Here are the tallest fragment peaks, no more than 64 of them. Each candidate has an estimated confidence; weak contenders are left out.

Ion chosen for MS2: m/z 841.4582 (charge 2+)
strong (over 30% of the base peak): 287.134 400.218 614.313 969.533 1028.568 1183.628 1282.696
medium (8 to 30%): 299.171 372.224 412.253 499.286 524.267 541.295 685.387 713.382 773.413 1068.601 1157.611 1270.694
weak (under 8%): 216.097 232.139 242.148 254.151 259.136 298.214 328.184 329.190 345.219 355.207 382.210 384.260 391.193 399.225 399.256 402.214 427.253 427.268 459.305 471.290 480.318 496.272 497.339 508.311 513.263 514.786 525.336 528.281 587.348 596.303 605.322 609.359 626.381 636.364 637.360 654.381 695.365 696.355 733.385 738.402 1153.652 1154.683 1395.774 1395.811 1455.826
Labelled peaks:
232.139: y2
587.348: y5
773.413: y7
969.533: y9
1068.601: y10
1183.628: y11
1282.696: y12
1395.774: y13
216.097: b2
287.134: b3
400.218: b4
499.286: b5
614.313: b6
713.382: b7
382.210: b4-H2O
596.303: b6-H2O
695.365: b7-H2O
259.136: a3
372.224: a4
471.290: a5
685.387: a7
242.148: GAI internal
254.151: PVG internal
328.184: IVD internal
399.225: AIVD internal
427.253: IVDV internal
Interpretation: [+57.0215]-TGAIVDVPVGEELLGR
How sure: leaning

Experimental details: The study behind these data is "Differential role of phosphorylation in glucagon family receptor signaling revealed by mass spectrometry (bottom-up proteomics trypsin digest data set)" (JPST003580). Organism(s): Homo sapiens. Conditions of this sample: strain: FreeStyle 293-F; material: cells; treatment: vehicle (DMSO); time: 10 min. The digest was prepared with trypsin.